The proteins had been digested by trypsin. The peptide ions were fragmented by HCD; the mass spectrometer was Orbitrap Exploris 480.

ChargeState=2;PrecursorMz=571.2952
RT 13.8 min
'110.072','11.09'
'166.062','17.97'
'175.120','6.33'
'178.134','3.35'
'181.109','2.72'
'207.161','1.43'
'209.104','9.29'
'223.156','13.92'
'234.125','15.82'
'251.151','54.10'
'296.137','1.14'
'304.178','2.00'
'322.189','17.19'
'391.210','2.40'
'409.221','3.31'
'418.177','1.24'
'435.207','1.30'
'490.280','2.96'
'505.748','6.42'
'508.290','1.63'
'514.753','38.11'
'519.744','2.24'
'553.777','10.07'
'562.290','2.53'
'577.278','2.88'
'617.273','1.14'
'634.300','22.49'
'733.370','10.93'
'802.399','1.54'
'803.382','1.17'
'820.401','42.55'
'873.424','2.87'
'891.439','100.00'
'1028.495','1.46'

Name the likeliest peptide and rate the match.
{"LHASVGAAMER": "99%"}

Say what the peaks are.
110.072 [Imm-H] | 175.120 [y1] | 181.109 [HA-CO internal] | 209.104 [HA internal] | 223.156 [a2] | 251.151 [b2] | 296.137 [HAS internal] | 304.178 [b3-H2O] | 322.189 [b3] | 391.210 [b4-H2O] | 409.221 [b4] | 418.177 [y3-NH3] | 435.207 [y3] | 490.280 [b5-H2O] | 505.748 [y10-H2O++] | 508.290 [b5] | 514.753 [y10++] | 562.290 [p-H2O++] | 577.278 [y5] | 617.273 [y6-NH3] | 634.300 [y6] | 733.370 [y7] | 802.399 [y8-H2O] | 803.382 [y8-NH3] | 820.401 [y8] | 873.424 [y9-H2O] | 891.439 [y9] | 1028.495 [y10]